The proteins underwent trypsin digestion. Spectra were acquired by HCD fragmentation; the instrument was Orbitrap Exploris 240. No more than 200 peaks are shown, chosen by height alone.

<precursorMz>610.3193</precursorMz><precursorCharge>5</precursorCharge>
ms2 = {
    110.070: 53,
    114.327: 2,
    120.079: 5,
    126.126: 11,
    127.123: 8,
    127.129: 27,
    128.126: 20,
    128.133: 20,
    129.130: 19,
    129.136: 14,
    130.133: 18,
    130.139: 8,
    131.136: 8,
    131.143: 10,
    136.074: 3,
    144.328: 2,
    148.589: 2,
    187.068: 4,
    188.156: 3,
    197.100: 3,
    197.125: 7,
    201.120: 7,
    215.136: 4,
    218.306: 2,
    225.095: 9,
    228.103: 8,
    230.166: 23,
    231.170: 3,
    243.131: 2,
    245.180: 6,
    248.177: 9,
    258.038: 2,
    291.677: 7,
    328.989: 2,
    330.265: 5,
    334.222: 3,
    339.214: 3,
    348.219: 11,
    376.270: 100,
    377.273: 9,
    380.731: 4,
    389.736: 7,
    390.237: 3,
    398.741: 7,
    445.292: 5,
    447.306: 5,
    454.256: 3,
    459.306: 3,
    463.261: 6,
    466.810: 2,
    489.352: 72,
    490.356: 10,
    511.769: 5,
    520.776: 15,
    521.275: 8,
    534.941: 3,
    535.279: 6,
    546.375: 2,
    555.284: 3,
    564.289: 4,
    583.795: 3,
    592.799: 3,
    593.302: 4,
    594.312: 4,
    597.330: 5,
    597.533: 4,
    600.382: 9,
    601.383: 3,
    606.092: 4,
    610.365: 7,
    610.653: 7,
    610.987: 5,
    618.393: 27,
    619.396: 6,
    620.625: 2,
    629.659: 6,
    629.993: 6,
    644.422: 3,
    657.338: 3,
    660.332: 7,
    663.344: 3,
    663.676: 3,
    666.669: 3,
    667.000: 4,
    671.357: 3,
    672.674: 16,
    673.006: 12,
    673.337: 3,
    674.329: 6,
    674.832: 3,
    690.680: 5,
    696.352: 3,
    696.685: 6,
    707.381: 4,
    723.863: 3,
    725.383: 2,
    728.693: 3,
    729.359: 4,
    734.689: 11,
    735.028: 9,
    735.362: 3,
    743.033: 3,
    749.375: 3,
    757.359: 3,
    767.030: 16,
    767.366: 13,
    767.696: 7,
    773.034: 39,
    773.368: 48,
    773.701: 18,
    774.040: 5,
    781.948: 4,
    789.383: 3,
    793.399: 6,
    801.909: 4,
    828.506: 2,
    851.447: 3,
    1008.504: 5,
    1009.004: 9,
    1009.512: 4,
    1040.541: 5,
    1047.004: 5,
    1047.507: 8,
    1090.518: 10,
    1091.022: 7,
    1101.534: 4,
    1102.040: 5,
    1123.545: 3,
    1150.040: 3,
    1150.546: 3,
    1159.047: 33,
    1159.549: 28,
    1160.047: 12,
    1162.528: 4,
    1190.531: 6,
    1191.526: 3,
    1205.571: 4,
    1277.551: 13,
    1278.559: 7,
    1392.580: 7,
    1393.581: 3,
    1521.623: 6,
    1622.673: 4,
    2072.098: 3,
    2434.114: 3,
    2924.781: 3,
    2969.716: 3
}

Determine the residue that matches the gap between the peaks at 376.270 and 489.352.
Taking the difference yields 113.082, in agreement with leucine or isoleucine (L/I), residue mass 113.084.

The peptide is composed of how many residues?
It contains 23 residues.

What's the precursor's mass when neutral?
3046.560 Da; that is (m/z − 1.00728) times 5.

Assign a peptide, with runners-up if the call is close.
HSK[+229.1629]LTEDSGYVRVQGEADDLEIK[+229.1629]
Confidence in the match: very high

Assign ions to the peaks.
{"376.270": "y1+", "489.352": "y2+", "245.180": "y2++", "618.393": "y3+", "225.095": "b2+", "291.677": "b3++", "348.219": "b4++", "398.741": "b5++", "463.261": "b6++", "1040.541": "b7+", "520.776": "b7++", "564.289": "b8++", "592.799": "b9++", "674.329": "b10++", "723.863": "b11++", "801.909": "b12++", "534.941": "b12+++", "851.447": "b13++", "629.659": "b15+++", "1008.504": "b16++", "672.674": "b16+++", "696.352": "b17+++", "1101.534": "b18++", "734.689": "b18+++", "1159.047": "b19++", "773.034": "b19+++", "600.382": "y3-H2O+", "339.214": "b4-H2O++", "389.736": "b5-H2O++", "454.256": "b6-H2O++", "511.769": "b7-H2O++", "555.284": "b8-H2O++", "583.795": "b9-H2O++", "793.399": "b12-NH3++", "1150.040": "b19-H2O++", "197.100": "a2+", "187.068": "int(GE)", "197.125": "int(LT-H2O)", "215.136": "int(LT)", "243.131": "int(LE)", "445.292": "int(SK[+229.1629])", "110.070": "imm H", "136.074": "imm Y", "230.166": "whole tag", "126.126": "tag reporter", "127.123": "tag reporter", "127.129": "tag reporter", "128.126": "tag reporter", "128.133": "tag reporter", "129.130": "tag reporter", "129.136": "tag reporter", "130.133": "tag reporter", "130.139": "tag reporter", "131.136": "tag reporter", "131.143": "tag reporter", "231.170": "whole tag isotope", "377.273": "y1+ isotope", "390.237": "b5-H2O++ isotope", "490.356": "y2+ isotope", "521.275": "b7++ isotope", "593.302": "b9++ isotope", "601.383": "y3-H2O+ isotope", "619.396": "y3+ isotope", "629.993": "b15+++ isotope", "673.006": "b16+++ isotope", "673.337": "b16+++ 2nd isotope", "674.832": "b10++ isotope", "696.685": "b17+++ isotope", "735.028": "b18+++ isotope", "735.362": "b18+++ 2nd isotope", "773.368": "b19+++ isotope", "773.701": "b19+++ 2nd isotope", "774.040": "b19+++ 3rd isotope", "1009.004": "b16++ isotope", "1009.512": "b16++ 2nd isotope", "1102.040": "b18++ isotope", "1150.546": "b19-H2O++ isotope", "1159.549": "b19++ isotope", "1160.047": "b19++ 2nd isotope"}